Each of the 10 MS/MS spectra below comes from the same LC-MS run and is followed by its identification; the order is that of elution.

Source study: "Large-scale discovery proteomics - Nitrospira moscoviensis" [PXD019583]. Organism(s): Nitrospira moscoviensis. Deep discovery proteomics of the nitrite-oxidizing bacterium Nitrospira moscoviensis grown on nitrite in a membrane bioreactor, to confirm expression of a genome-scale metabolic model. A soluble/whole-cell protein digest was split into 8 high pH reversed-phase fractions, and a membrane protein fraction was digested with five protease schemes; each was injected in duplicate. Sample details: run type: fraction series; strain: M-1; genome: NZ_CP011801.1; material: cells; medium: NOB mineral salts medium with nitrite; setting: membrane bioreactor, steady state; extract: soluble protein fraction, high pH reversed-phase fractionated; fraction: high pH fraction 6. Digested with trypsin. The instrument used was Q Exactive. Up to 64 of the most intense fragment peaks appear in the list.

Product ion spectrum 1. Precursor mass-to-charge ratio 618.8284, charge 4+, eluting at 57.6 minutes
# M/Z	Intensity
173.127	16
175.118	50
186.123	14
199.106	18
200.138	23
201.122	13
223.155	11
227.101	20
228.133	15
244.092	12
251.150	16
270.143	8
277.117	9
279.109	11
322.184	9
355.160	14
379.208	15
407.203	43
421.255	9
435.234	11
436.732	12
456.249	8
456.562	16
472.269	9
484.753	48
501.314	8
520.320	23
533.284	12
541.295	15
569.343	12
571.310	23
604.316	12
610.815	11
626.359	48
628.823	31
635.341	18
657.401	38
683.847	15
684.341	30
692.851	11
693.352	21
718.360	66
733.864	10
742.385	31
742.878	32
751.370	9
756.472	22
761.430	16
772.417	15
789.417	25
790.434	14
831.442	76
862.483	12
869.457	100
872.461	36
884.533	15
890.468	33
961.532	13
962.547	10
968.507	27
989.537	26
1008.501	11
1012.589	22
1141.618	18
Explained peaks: y1 +R at 175.118, y2 +F at 322.184, y3 +V at 421.255, y4 +V at 520.320, y5 +D at 635.341, y6 +H at 772.417, y7 +P at 869.457, y7^2 at 435.234, y10 +SGK at 1141.618, y10^2 at 571.310, y11^2 +D at 628.823, y12^2 +Q at 692.851, y13^2 +V at 742.385, b4 at 456.249, b5 +L at 569.343, b6 +G at 626.359, b7 +Y at 789.417, b8 +T at 890.468, b9 +V at 989.537, y12-H2O^2 at 683.847, y12-NH3^2 at 684.341, y13-NH3^2 at 733.864, b8-H2O at 872.461, b8-H2O^2 at 436.732, a7 at 761.430, int TV-CO at 173.127, int GK at 186.123, int VQ-CO at 200.138, int TV at 201.122, int VQ at 228.133, int QD at 244.092
Putative peptide: RLGELGYTVVQDSGKPHDVVFR [0.99]

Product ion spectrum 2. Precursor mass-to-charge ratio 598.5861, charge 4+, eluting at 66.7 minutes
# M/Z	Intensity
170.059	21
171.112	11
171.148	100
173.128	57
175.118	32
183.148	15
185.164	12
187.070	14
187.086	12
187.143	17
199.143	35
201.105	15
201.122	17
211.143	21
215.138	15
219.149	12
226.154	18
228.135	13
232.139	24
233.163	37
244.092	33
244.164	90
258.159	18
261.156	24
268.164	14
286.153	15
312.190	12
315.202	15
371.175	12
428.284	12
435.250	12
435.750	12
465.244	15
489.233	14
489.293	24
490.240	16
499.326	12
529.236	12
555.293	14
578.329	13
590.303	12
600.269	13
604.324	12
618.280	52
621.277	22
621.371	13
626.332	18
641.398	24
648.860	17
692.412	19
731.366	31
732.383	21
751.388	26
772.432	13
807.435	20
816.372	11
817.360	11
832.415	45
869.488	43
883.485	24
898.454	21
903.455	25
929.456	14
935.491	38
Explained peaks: y2 +PK at 244.164, y3 +A at 315.202, y4 +L at 428.284, y5 +A at 499.326, y7 +AA at 641.398, y8 +M at 772.432, y9 +P at 869.488, y9^2 at 435.250, b2 +VV at 199.143, y2-H2O at 226.154, b3-H2O at 268.164, b10-H2O^2 at 555.293, a2 at 171.148, int PMAA at 371.175, y9^2 iso1 at 435.750
Putative peptide: VVSLNEKEDIKGPLPMAAALAPK [0.90]

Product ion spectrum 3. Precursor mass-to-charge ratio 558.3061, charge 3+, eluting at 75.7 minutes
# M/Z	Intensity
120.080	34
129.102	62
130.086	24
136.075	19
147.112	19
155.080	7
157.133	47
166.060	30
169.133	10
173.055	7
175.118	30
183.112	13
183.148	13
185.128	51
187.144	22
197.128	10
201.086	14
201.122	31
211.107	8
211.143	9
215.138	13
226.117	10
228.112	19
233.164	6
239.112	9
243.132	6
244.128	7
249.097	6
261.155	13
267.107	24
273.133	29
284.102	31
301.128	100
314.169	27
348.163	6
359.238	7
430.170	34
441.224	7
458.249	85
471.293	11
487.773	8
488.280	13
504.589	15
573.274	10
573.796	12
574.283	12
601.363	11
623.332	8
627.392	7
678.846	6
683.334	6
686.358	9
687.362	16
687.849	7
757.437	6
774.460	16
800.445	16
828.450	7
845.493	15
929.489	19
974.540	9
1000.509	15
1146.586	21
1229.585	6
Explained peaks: y1 +R at 175.118, y3 +AL at 359.238, y4 +E at 488.280, y5 +L at 601.363, b2 +AE at 201.086, F immonium at 120.080
Putative peptide: AERLPVGDSFLEALR [0.90]
Probably co-isolated: LAELLDPWR (2+, m/z 556.81): b2 at 185.128, b3 at 314.169, y3 at 458.249, y4 at 573.274, y5 at 686.358

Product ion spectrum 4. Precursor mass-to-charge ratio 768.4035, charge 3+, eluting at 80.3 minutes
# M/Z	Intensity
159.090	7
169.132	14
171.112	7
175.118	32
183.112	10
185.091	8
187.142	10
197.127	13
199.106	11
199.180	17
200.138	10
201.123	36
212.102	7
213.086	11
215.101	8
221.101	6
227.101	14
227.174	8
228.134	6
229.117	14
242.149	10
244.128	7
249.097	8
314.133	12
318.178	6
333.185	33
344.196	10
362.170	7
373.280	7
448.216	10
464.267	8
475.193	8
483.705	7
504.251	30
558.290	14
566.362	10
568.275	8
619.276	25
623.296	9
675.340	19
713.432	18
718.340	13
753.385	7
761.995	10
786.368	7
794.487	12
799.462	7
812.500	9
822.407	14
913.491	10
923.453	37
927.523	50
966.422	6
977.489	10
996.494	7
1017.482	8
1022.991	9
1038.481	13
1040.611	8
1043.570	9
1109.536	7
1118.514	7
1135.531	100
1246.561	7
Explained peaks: y1 +R at 175.118, y3 +SA at 333.185, y4 +D at 448.216, y6 +NL at 675.340, y7 +F at 822.407, y8 +T at 923.453, y9 +D at 1038.481, y10 +P at 1135.531, y10^2 at 568.275, b2 +LG at 171.112, b3 +A at 242.149, b6 +KPV at 566.362, b7 +F at 713.432, b8 +V at 812.500, b9 +D at 927.523, b9^2 at 464.267, b10 +I at 1040.611, y10-NH3 at 1118.514, y11-NH3 at 1246.561, y11-H2O^2 at 623.296, b8-H2O at 794.487, b18-NH3^2 at 977.489, int PV-CO at 169.132, int PD-CO at 185.091, int PV at 197.127, int AK at 200.138, int DI-CO at 201.123, int PD at 213.086, int VD at 215.101, int NL at 228.134, int DI at 229.117, int PDT at 314.133, int PVF at 344.196, int FVD at 362.170, int PVFVD at 558.290
Putative peptide: LGAKPVFVDIQPDTFNLDSAR [0.99]

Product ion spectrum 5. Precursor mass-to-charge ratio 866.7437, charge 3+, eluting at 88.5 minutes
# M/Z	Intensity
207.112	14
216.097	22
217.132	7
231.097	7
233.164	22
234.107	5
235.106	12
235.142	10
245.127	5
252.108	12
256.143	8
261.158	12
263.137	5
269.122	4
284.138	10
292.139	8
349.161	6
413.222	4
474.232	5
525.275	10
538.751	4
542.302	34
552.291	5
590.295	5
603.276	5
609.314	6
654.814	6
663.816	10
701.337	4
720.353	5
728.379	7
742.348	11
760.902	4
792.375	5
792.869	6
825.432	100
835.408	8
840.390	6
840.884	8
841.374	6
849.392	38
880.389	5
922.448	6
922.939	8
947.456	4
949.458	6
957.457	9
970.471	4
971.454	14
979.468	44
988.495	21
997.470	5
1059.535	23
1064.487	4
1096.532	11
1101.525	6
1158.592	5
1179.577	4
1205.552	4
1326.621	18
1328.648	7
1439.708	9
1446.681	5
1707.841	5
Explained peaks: y3 +AGS at 234.107, b2 +LF at 261.158, b5 +PGH at 552.291, b6 +G at 609.314, b17^2 at 922.448, b18^2 +N at 979.468, b20^2 +PF at 1101.525, y3-H2O at 216.097, b18-H2O^2 at 970.471, a2 at 233.164
Putative peptide: LFPGHGPATTVEEELQHNPFYAGS [0.90]

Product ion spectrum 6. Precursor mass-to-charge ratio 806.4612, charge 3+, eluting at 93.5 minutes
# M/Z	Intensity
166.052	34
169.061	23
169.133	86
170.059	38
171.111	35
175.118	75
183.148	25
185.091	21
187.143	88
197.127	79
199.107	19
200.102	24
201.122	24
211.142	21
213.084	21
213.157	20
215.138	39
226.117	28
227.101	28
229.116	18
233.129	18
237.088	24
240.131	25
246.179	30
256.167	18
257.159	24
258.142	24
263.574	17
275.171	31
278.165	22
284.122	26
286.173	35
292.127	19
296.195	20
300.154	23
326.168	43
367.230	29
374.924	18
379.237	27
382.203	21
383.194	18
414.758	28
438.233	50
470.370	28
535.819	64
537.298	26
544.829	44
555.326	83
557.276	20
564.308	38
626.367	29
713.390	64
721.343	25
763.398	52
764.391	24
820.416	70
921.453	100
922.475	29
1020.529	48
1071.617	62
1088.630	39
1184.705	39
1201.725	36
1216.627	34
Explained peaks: y2 +QK at 275.171, y3 +Y at 438.233, y4 +V at 537.298, y6 +PE at 763.398, y6^2 at 382.203, y7 +G at 820.416, y8 +T at 921.453, y9 +V at 1020.529, b2 +QA at 200.102, b10 at 1088.630, b10^2 at 544.829, b11 +L at 1201.725, y2-H2O at 257.159, y2-NH3 at 258.142, b7-H2O^2 at 379.237, b8-H2O^2 at 414.758, b10-NH3 at 1071.617, b10-H2O^2 at 535.819, b11-NH3 at 1184.705, int GPE at 284.122, int PVV at 296.195, int PEV at 326.168, int GPEV at 383.194
Putative peptide: QAVLLLHALELPVVTGPEVYQK [0.90]

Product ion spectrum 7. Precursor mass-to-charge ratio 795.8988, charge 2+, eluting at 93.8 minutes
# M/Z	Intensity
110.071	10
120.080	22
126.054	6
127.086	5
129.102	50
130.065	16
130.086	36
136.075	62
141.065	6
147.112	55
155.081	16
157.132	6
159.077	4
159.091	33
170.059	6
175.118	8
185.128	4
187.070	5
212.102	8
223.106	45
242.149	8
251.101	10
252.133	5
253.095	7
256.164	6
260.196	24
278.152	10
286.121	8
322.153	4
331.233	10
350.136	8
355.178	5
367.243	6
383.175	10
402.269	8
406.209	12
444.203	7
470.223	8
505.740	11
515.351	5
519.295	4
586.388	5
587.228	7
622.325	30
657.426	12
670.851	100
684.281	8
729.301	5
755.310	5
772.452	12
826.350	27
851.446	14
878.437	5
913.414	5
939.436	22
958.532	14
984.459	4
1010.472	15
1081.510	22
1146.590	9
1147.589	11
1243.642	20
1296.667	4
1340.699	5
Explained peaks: y1 +K at 147.112, y2 +L at 260.196, y3 +A at 331.233, y4 +A at 402.269, y5 +L at 515.351, y6 +A at 586.388, y7 +A at 657.426, y8 +D at 772.452, y9 +W at 958.532, y11 +GM at 1146.590, y12 +P at 1243.642, y12^2 at 622.325, y13 +P at 1340.699, y13^2 at 670.851, b2 +SY at 251.101, y1-H2O at 129.102, y1-NH3 at 130.086, a2 at 223.106, int PG-CO at 127.086, int PG at 155.081, int AL-CO at 157.132, int DA-CO at 159.077, int AL at 185.128, int DA at 187.070, int PPG at 252.133, int AAL at 256.164, int PGM at 286.121, int PPGM at 383.175, int PGMWD at 587.228, int PPGMWD at 684.281, Y immonium at 136.075, W immonium at 159.091, y11 iso1 at 1147.589
Putative peptide: SYPPGMWDAALAALK [0.99]

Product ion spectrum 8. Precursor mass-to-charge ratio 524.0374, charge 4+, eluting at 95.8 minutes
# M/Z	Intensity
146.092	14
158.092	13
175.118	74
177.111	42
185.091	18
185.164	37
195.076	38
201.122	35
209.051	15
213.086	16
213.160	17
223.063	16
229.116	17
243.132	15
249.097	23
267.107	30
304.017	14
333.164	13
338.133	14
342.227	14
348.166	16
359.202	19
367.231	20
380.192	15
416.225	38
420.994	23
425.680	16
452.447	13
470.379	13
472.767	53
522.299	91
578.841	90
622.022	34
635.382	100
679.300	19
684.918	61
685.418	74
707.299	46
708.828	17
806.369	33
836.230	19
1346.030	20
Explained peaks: y1 +R at 175.118, y6^2 at 359.202, y7^2 +N at 416.225, y8^2 +L at 472.767, y9^2 +V at 522.299, y10^2 +L at 578.841, y11^2 +I at 635.382, y12^2 +V at 684.918, y1-NH3 at 158.092, y4-H2O^2 at 243.132, b2-H2O at 213.086, b6-H2O at 707.299, b7-H2O at 806.369, int VI-CO at 185.164, int DL-CO at 201.122, int VI at 213.160, int DL at 229.116, int EH-H2O at 249.097, int EH at 267.107, int LEH at 380.192, y12^2 iso1 at 685.418
Putative peptide: ETDLEHVILVLNTIRGDR [0.90]

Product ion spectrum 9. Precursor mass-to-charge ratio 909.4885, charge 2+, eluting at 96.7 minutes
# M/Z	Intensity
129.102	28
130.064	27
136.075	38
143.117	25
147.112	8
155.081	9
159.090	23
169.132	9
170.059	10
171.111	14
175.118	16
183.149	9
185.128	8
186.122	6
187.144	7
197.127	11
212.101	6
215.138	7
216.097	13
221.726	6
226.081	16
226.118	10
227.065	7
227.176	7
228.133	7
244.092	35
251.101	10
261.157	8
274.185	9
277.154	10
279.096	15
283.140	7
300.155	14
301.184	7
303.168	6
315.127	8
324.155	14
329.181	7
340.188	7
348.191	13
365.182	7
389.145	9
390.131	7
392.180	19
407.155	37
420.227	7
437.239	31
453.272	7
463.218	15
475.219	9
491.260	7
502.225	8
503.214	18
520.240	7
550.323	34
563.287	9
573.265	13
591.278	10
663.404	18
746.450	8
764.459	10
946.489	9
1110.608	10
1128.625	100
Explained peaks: y1 +K at 147.112, y3 +SM at 365.182, y10 at 1128.625, b2 +QD at 244.092, b3 +Y at 407.155, b4 +L at 520.240, b5 +A at 591.278, y1-H2O at 129.102, y10-H2O at 1110.608, b2-H2O at 226.081, b2-NH3 at 227.065, b3-H2O at 389.145, b3-NH3 at 390.131, b4-H2O at 502.225, b4-NH3 at 503.214, b5-H2O at 573.265, a2 at 216.097, int PPE at 324.155, int YLA at 348.191, int DYL at 392.180, int PPEI at 437.239, int PEIL at 453.272, int DYLA at 463.218, int PPEIL at 550.323, int PPEILI at 663.404, Y immonium at 136.075
Putative peptide: QDYLAVPPEILITSMK [0.90]

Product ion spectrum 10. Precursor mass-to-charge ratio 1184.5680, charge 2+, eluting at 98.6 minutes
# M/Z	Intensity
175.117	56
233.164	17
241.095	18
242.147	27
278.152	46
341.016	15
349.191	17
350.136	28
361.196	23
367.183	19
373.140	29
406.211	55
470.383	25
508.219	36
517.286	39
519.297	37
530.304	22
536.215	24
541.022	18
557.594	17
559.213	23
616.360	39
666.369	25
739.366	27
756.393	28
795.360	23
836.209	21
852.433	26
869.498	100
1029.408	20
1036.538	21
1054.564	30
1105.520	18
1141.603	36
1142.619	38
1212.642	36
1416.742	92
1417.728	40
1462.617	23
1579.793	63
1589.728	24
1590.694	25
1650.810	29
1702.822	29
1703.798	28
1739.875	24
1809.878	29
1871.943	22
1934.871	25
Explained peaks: y2 +MK at 278.152, y3 +A at 349.191, y4 +G at 406.211, y5 +L at 519.297, y6 +F at 666.369, b3 +ADY at 350.136, b4 +W at 536.215, b14 at 1589.728, b14^2 at 795.360, b15 +L at 1702.822, a4 at 508.219
Putative peptide: ADYWMPLRPESDGALFLGAMK [0.90]
Probably co-isolated: AGEDWASAYGFASGQPGVVGVWR (2+, m/z 1184.06): y1 at 175.117, y4 at 517.286, b5 at 559.213, y5 at 616.360, y8 at 869.498, y14 at 1416.742